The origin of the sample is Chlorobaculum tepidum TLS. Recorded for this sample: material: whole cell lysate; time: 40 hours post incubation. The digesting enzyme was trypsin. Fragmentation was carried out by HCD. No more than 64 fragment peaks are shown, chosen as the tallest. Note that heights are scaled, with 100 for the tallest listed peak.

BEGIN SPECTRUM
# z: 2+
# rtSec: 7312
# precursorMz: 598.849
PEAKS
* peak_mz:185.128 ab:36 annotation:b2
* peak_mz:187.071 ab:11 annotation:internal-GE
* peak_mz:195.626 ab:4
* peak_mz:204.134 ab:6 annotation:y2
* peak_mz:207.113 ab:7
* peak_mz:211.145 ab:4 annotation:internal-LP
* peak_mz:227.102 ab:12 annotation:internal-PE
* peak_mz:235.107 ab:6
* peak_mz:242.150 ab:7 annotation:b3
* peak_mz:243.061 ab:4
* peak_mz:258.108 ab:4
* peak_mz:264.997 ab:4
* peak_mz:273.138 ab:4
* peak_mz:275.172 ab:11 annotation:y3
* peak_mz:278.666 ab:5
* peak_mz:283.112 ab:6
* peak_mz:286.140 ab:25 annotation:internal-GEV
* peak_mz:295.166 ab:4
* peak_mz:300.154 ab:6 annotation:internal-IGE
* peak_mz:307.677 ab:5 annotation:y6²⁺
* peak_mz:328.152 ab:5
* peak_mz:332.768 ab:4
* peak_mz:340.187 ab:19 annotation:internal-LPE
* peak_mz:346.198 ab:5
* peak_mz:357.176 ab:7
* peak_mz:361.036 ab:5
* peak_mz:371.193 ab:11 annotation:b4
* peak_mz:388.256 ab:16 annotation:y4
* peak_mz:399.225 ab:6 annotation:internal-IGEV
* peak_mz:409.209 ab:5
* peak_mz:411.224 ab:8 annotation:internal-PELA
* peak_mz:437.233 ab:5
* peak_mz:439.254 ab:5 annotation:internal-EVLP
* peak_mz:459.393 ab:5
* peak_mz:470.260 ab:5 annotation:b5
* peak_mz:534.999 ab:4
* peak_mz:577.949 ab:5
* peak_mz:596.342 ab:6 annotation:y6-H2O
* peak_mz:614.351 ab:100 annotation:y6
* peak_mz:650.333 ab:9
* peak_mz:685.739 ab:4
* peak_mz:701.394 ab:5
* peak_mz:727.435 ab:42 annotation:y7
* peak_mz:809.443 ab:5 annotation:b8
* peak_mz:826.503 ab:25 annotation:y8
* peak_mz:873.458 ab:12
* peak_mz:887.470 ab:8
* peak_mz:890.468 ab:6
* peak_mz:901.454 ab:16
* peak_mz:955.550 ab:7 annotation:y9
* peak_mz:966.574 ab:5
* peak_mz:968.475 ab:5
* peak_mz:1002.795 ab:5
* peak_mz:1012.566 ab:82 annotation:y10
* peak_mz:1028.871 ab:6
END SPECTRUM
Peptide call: AIGEVLPELAGK, probability 99%
Mods: none
Chemical formula: C54H93N13O17
Explained intensity: 72%
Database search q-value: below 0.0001